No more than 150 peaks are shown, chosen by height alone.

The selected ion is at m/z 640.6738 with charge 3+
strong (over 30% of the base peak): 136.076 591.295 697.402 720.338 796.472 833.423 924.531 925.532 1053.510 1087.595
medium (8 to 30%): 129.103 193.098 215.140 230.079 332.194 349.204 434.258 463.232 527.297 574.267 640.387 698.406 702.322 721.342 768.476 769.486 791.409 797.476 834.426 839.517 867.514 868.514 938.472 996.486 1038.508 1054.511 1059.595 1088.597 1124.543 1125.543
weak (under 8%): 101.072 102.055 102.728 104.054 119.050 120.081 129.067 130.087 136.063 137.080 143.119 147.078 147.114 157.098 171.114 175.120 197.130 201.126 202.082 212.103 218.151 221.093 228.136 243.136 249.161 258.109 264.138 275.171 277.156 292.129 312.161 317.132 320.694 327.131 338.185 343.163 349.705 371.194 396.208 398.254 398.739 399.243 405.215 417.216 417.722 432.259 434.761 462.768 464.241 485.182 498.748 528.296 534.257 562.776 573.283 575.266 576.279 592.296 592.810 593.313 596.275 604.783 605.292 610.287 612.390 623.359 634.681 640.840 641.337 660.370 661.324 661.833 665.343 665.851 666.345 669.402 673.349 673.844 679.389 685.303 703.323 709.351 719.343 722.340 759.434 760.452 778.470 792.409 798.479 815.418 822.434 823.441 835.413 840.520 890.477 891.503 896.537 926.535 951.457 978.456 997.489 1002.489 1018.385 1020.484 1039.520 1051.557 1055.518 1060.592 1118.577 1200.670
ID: RLQELGVAGYLEQMGGAK (0.99)
Mods: none
Calculated monoisotopic mass: 1918.9935 Da
Precursor error: +3.2 ppm
Cleavages seen: 15 of 17
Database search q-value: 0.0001
Residues whose order the peaks leave open: R1-Q3
Annotation: 101.07 -> immonium Q, 102.06 -> immonium E, 104.05 -> immonium M, 129.07 -> internal-AG, 129.10 -> y1-18, 130.09 -> y1-17, 136.08 -> immonium Y, 137.08 -> immonium Y 13C, 143.12 -> internal-LG-28, 147.11 -> y1, 157.10 -> internal-GV, 171.11 -> internal-LG, 193.10 -> internal-GY-28, 201.13 -> y2-17, 215.14 -> internal-EL-28, 218.15 -> y2, 221.09 -> internal-GY, 228.14 -> internal-GVA, 243.14 -> internal-EL, 249.16 -> internal-YL-28, 258.11 -> internal-QE, 275.17 -> y3, 277.16 -> internal-YL, 292.13 -> internal-AGY, 317.13 -> internal-QMG, 320.69 -> b5(2+), 332.19 -> y4, 349.20 -> b6(2+), 349.71 -> b6(2+) 13C, 371.19 -> internal-LQE, 398.25 -> b3, 398.74 -> b7(2+), 399.24 -> b7(2+) 13C, 405.22 -> internal-AGYL, 417.22 -> y8(2+), 434.26 -> b8(2+), 434.76 -> b8(2+) 13C, 462.77 -> b9(2+), 463.23 -> y5, 498.75 -> y9(2+), 527.30 -> b4, 528.30 -> b4 13C, 534.26 -> internal-YLEQ, 562.78 -> y11(2+), 574.27 -> y6-17, 575.27 -> y6-17 13C, 591.30 -> y6, 592.30 -> y6 13C, 623.36 -> b5-17, 679.39 -> b6-18, 697.40 -> b6, 698.41 -> b6 13C, 702.32 -> y7-18, 703.32 -> y7-18 13C, 720.34 -> y7, 721.34 -> y7 13C, 722.34 -> y7 13C2, 768.48 -> a7, 769.49 -> a7 13C, 796.47 -> b7, 797.48 -> b7 13C, 798.48 -> b7 13C2, 815.42 -> y8-18, 833.42 -> y8, 834.43 -> y8 13C, 839.52 -> a8, 840.52 -> a8 13C, 867.51 -> b8, 868.51 -> b8 13C, 896.54 -> a9, 924.53 -> b9, 925.53 -> b9 13C, 926.54 -> b9 13C2, 996.49 -> y9, 997.49 -> y9 13C, 1053.51 -> y10, 1054.51 -> y10 13C, 1055.52 -> y10 13C2, 1059.60 -> a10, 1060.59 -> a10 13C, 1087.60 -> b10, 1088.60 -> b10 13C, 1124.54 -> y11, 1125.54 -> y11 13C, 1200.67 -> b11

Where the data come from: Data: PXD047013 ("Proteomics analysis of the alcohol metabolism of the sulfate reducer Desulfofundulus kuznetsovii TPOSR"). The sample originates from Desulfofundulus sp. TPOSR. The sample: strain: TPOSR (DSM 110707); genome: GCF_011393055.1; material: cells; treatment: lactate (20 mM) as electron donor; time: mid-exponential phase. Enzymatic digestion was performed using trypsin. Instrument: Orbitrap Exploris 480 (fragmentation by HCD).